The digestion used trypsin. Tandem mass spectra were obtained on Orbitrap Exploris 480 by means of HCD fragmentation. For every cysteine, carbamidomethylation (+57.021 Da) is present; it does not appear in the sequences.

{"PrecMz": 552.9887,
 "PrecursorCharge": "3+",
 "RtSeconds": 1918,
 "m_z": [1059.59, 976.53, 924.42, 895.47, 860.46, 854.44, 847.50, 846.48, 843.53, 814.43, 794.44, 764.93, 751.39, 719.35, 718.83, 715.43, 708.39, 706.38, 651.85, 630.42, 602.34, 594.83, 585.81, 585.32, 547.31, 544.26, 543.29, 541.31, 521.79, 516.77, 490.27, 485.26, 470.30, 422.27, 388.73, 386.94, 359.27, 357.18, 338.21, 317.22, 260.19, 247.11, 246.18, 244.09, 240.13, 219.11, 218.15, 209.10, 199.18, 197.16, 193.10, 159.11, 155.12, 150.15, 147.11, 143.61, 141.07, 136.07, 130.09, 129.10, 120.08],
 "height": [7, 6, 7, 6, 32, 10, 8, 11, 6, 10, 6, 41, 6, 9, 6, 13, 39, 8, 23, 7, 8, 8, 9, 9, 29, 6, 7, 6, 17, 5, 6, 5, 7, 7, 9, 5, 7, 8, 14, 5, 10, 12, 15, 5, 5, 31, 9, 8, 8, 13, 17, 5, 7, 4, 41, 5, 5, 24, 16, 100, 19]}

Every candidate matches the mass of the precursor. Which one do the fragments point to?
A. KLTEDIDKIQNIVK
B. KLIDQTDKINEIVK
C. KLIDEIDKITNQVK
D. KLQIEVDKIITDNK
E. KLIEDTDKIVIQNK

KLIDQTDKINEIVK, choice B. Matched b and y ions per candidate: 6 for A, 14 for B, 7 for C, 3 for D and 4 for E.

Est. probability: 0.99
What each peak is:
  129.10 y1-18
  147.11 y1
  764.93 y13^2
  708.39 y12^2
  547.31 parent-17^3
  651.85 y11^2
  521.79 y9-17^2
  130.09 y1-17
  246.18 y2
  715.43 y6
  814.43 b7
  585.32 b10^2
  585.81 y10-17^2
  706.38 b12^2
  357.18 int(IDQ)
  422.27 y7^2
  1059.59 y9
  470.30 b4
  359.27 y3
  843.53 y7